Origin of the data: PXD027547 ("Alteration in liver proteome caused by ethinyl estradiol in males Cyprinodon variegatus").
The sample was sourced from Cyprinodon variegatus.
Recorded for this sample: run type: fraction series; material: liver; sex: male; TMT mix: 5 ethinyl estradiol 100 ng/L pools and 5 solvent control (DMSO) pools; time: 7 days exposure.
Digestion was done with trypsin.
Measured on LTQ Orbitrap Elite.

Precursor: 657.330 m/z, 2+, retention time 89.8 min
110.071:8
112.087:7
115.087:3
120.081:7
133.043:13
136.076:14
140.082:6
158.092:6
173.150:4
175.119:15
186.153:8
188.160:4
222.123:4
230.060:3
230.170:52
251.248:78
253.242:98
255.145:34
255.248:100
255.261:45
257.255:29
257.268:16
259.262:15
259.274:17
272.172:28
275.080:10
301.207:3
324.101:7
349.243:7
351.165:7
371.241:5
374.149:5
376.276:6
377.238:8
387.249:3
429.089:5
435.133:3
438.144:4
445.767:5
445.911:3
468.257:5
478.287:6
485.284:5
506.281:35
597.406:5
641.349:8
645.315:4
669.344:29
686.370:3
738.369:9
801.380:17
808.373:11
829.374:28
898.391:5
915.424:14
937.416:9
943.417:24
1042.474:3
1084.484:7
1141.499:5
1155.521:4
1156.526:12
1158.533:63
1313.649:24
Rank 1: (+229.16)-FEYC(+57.02)NVPR [near certain]
Modifications: a TMT 6/10/11-plex tag on the N-terminus and carbamidomethylation on C4; Formula: C56[13C]4H89N14[15N]O16S; Share of listed intensity explained: 41%; Bonds covered: 7 of 7; Protein match: Plasminogen (A0A3Q2D697); Protein's organism: Cyprinodon variegatus; Precursor neutral mass: 1312.645 Da
Fragment assignments: {"immonium R-NH3": 112.09, "immonium F": 120.08, "immonium C(cam)": 133.04, "immonium Y": 136.08, "y1-NH3": 158.09, "y1": 175.12, "intact tag": 230.17, "y2-NH3": 255.15, "y2": 272.17, "a1": 349.24, "y3": 371.24, "int. C(+57.02)NV": 374.15, "b1": 377.24, "int. YC(+57.02)N": 438.14, "y4-NH3": 468.26, "a2": 478.29, "y4": 485.28, "b2": 506.28, "a3": 641.35, "y5": 645.32, "b3": 669.34, "a4": 801.38, "y6": 808.37, "b4": 829.37, "a5": 915.42, "y7": 937.42, "b5": 943.42, "p": 1313.65}